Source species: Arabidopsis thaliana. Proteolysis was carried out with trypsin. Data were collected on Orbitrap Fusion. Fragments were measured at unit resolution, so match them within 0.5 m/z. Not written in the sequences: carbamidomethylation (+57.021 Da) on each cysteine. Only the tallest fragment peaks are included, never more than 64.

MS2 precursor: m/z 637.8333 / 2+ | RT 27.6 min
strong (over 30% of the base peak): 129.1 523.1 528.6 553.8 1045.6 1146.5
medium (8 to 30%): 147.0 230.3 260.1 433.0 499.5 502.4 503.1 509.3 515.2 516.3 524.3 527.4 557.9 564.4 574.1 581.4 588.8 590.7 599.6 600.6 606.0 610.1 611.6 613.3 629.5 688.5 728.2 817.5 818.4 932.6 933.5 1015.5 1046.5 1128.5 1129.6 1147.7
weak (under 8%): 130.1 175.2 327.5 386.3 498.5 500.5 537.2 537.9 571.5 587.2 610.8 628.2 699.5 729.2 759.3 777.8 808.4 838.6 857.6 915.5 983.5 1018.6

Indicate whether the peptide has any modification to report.
No modification to report.

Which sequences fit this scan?
  KTLDEGDQGALK 0.99

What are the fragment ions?
523.1 is y(10)(2+), 1146.5 is y(11), 1045.6 is y(10), 129.1 is y(1)-18, 1147.7 is y(11)+i, 932.6 is y(9), 1046.5 is y(10)+i, 516.3 is y(5), 1128.5 is b(11), 688.5 is y(7), 1015.5 is b(10), 1129.6 is b(11)+i, 147.0 is y(1), 574.1 is y(11)(2+), 230.3 is b(2), 933.5 is y(9)+i, 817.5 is y(8), 260.1 is y(2), 915.5 is y(9)-17, 759.3 is b(7), 498.5 is y(5)-18, 587.2 is b(5)

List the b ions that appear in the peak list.
b2, b5, b7, b10 and b11.

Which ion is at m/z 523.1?
That's y(10)(2+) at m/z 523.1, in other words the last 10 residues (LDEGDQGALK), charge 2+.

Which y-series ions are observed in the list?
y1, y2, y5, y7, y8, y9, y10 and y11.